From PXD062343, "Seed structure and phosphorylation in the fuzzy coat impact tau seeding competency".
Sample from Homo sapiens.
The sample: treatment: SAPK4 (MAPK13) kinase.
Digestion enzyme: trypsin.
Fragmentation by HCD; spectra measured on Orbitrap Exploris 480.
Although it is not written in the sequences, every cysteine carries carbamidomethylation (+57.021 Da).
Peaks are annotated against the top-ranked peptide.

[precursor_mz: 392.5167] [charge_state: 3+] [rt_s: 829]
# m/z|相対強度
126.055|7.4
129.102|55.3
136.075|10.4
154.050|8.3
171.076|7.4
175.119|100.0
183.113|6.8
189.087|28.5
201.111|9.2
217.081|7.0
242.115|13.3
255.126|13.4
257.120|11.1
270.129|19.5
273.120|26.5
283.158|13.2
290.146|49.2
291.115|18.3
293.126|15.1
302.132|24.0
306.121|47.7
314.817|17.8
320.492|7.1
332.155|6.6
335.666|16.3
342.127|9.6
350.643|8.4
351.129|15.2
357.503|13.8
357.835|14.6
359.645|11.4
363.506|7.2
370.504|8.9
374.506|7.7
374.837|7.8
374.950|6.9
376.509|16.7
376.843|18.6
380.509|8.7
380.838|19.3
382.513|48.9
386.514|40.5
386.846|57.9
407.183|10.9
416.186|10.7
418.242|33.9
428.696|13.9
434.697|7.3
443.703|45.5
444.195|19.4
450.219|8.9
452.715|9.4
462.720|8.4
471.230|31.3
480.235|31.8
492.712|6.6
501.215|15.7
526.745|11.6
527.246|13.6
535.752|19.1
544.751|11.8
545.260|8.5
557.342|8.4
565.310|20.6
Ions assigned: y1 at 175.119 | y2 at 290.146 | y3 at 418.242 | y4 at 565.310 | y4^2 at 283.158 | y5^2 at 359.645 | y6^2 at 416.186 | y7^2 at 480.235 | y7^3 at 320.492 | y8^2 at 544.751 | y8^3 at 363.506 | b2 at 217.081 | b5^2 at 306.121 | b7^2 at 443.703 | b8^2 at 501.215 | y2-NH3 at 273.120 | y3-NH3^2 at 201.111 | y5-H2O^2 at 350.643 | y5-NH3^2 at 351.129 | y6-H2O^2 at 407.183 | y7-H2O^2 at 471.230 | y8-H2O^2 at 535.752 | b7-H2O^2 at 434.697 | a2 at 189.087 | precursor-H2O^3 at 386.514 | precursor-NH3^3 at 386.846
Candidates: {"SEKLDFKDR + a calcium ion in place of two protons (+37.947 Da) (site open)": "90%"}
Protein match: Microtubule-associated protein tau (MAPT, P10636) | Observed mass: 1174.528 Da